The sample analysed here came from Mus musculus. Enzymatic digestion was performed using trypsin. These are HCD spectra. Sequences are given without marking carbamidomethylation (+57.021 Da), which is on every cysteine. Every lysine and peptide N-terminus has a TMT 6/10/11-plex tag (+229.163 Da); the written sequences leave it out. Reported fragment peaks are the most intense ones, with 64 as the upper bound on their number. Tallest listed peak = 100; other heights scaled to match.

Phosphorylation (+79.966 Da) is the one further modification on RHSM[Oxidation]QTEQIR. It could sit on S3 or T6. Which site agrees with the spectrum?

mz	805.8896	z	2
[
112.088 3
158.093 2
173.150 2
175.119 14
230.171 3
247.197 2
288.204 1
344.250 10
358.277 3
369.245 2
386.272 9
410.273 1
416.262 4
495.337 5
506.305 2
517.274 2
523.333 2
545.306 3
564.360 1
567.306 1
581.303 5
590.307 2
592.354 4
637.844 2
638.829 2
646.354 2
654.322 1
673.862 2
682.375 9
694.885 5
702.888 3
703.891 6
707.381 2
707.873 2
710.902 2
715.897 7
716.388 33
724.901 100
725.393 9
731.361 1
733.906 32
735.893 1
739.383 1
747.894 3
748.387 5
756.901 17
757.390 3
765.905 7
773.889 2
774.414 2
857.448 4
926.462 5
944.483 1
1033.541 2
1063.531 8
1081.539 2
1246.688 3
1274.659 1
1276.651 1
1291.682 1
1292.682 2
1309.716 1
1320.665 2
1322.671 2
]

Judged by y(5) at 646.354 and y(6) at 774.414, the fit is to S3 and not to T6. Site assignment: S3 (RHS[Phospho]M[Oxidation]QTEQIR).

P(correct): 99%
Fragment assignments: R-NH3 immonium at 112.088, y(1)-NH3 at 158.093, y(1) at 175.119, intact tag at 230.171, y(2) at 288.204, a(1) at 358.277, b(1) at 386.272, y(3) at 416.262, a(2) at 495.337, b(2)-NH3 at 506.305, b(2) at 523.333, y(4) at 545.306, b(3)-H3PO4 at 592.354, y(5) at 646.354, b(4)-H3PO4 at 739.383, p-H3PO4++ at 756.901, y(6)-NH3 at 757.390, p-CH4SO++ at 773.889, y(6) at 774.414, y(7)-CH4SO at 857.448